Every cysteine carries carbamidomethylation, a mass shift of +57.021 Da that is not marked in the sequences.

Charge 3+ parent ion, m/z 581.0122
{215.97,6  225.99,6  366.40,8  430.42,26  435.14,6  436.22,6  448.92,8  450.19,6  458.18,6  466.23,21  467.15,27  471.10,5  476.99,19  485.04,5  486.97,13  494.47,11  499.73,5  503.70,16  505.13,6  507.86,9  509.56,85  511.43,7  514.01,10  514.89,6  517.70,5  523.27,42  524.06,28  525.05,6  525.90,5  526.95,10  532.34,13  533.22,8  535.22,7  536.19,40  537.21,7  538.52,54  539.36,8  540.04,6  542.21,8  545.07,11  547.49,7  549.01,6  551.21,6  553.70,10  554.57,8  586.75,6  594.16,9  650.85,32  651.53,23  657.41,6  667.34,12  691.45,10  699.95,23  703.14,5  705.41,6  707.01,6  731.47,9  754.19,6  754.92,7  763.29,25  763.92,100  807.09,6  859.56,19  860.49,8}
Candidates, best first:
- TNPKNAQKPAKLFRK [very likely]
- KTNPKNAQKPAKLFR [long shot]
More than one sequence is compatible with the scan.
Formula: C78H133N25O20
Monoisotopic mass: 1740.0159 Da
Error: -0.6 ppm
Bond coverage: 7 of 14
Termini: one end was not made by the enzyme
Residues the ladder does not order: T1-N2, P3-K4, A6-Q7, P9-A10, K11-L12, F13-K15
Matched peaks, assuming the first: 215.97 -> b2; 430.42 -> y7++; 450.19 -> y3; 494.47 -> y8++; 509.56 -> y13+++; 594.16 -> y10++; 650.85 -> y11++; 691.45 -> y5; 763.92 -> y13++; 859.56 -> y7; 860.49 -> y7 iso1

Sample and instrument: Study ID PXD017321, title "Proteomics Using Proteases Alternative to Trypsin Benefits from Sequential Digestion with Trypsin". The sample derives from Schizosaccharomyces pombe OY26. Sample details: strain: oy26; material: whole cell lysate; extract: in-gel digest with AspN. Digestion was done with Asp-N. Setup: LTQ Orbitrap Elite, CID. Fragment tolerance: 0.5 m/z.